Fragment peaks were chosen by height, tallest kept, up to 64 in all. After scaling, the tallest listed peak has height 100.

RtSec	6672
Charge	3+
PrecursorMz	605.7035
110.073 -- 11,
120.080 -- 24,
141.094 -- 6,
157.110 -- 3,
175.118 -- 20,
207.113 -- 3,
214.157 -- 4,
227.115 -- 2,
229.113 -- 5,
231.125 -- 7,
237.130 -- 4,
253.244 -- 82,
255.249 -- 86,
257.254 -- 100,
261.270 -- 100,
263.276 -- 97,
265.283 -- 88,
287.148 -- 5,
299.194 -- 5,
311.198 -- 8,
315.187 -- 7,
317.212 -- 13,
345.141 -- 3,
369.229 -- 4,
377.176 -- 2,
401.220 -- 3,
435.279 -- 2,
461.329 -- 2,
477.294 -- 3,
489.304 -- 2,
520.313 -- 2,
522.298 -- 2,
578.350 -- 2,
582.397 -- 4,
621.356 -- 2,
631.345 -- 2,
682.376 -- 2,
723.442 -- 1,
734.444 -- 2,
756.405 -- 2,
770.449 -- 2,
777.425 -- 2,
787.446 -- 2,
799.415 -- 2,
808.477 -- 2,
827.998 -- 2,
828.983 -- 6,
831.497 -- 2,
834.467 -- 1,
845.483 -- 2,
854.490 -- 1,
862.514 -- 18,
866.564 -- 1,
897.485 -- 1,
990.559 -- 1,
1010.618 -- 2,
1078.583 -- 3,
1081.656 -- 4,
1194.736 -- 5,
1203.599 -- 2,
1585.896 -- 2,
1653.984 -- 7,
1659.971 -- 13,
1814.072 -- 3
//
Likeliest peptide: [+304.2071]-K[+304.2071]TDQLVSFLR [90%]
Monoisotopic mass: 1814.0911 Da; Precursor mass error: -1.3 ppm; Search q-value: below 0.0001; Order not fixed by the main ion series: T2-D3, F8-L9
What each peak is: {"120.080": "imm. F", "175.118": "y1", "862.514": "y7", "1194.736": "b5", "1081.656": "b4", "477.294": "b3 2+", "1078.583": "y9", "734.444": "y6", "845.483": "y7-NH3", "522.298": "y4", "435.279": "y3"}

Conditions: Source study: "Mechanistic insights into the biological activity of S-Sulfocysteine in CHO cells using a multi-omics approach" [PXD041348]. Biological source: Cricetulus griseus. The sample: run type: fraction series; strain: CHO-K1 GS; material: cells; extract: tryptic peptides, high pH reversed-phase fraction; fraction: fraction 4. Protease for the digest: trypsin. The instrument in this experiment was timsTOF Pro.